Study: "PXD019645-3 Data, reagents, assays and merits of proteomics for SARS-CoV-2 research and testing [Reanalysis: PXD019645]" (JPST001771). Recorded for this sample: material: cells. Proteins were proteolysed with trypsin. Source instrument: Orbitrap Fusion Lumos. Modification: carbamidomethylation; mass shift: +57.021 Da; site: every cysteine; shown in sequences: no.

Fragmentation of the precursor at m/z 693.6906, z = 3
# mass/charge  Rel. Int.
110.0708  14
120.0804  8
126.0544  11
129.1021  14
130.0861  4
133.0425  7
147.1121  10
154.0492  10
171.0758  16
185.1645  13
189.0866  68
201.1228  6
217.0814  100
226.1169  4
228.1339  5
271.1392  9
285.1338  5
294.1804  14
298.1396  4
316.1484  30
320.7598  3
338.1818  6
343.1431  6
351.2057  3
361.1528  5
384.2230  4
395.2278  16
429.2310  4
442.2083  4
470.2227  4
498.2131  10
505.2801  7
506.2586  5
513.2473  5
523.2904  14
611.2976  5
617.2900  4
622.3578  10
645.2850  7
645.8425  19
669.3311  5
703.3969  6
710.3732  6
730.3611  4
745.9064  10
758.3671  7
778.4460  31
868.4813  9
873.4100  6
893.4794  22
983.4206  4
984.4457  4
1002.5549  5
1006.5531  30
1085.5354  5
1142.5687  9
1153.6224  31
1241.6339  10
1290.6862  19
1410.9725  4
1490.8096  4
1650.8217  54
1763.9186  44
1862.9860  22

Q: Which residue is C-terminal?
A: Lysine, i.e. K.

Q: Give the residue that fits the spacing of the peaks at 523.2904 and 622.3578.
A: They sit 99.0674 apart, and that matches valine (V) (residue mass 99.0684).

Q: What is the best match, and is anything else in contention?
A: SEVICSIHFLDGVVQTFK, very high, 99%

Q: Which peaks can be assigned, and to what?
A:
mz,ion
110.0708,Imm-H
120.0804,Imm-F
129.1021,y1-18
130.0861,y1-17
133.0425,Imm-C(cam)
147.1121,y1
189.0866,a2
201.1228,internal SI
217.0814,b2
228.1339,internal VQ
285.1338,internal HF
294.1804,y2
298.1396,b3-18
316.1484,b3
338.1818,internal SIH
343.1431,internal ICS-18
361.1528,internal ICS
384.2230,internal GVVQ
395.2278,y3
429.2310,b4
498.2131,internal CSIH
505.2801,y4-18
506.2586,y4-17
513.2473,internal HFLD
523.2904,y4
622.3578,y5
645.8425,y11(2+)
745.9064,y13(2+)
778.4460,y7
893.4794,y8
1006.5531,y9
1153.6224,y10
1290.6862,y11
1490.8096,y13
1650.8217,y14
1763.9186,y15
1862.9860,y16